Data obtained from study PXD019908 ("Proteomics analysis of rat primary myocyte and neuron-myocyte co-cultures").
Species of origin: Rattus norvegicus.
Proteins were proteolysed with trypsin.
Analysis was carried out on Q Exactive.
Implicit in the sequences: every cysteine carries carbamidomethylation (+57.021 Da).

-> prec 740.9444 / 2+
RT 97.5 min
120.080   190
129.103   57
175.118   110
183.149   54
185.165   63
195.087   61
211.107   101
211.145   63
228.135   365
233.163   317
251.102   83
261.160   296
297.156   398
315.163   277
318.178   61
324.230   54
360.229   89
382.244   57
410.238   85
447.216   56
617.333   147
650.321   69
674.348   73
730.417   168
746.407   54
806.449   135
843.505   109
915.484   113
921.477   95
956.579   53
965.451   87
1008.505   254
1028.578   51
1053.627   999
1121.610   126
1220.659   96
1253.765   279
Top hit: VQSLPLLLSQAGVR, very strong
Modified residues: none
Explained intensity: 56%
Taxon: Rattus norvegicus
Observed mass: 1479.874 Da
Residues whose order the peaks leave open: V1-Q2, S9-V13
Peak assignments: y1 +R 175.118, y6 617.333, y7 +L 730.417, y8 +L 843.505, y9 +L 956.579, y10 +P 1053.627, y12 +SL 1253.765, b2 +VQ 228.135, b3 +S 315.163, b2-NH3 211.107, b3-H2O 297.156, b4-H2O 410.238, internal LP-CO 183.149, internal LP 211.145
Likely co-fragmented peptide: GHLDNISNNLLIGAINIENGK, charge 3, m/z 740.40; its peaks: b2 195.087, y3 318.178, y4 447.216, b6 650.321, y9 915.484